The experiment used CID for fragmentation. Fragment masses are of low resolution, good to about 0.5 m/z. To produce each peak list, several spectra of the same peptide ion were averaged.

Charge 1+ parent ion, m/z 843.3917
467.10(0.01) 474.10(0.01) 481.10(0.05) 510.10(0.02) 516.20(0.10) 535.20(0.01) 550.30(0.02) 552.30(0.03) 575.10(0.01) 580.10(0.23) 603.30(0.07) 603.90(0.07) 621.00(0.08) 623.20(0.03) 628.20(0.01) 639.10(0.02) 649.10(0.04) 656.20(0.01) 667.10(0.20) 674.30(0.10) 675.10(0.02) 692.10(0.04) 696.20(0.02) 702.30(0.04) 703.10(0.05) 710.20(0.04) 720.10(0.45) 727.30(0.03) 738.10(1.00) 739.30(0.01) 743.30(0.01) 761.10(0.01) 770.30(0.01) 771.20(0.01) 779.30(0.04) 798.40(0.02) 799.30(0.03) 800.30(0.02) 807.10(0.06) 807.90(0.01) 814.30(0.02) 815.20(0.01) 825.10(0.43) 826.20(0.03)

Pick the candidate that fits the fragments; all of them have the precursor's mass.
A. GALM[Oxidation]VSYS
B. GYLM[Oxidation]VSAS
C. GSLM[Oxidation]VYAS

B
b and y ion matches: 2 for A, 6 for B and 2 for C.

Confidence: 0.99
Assigned peaks: b5 580.10, b6 667.10, b7-H2O 720.10, b7 738.10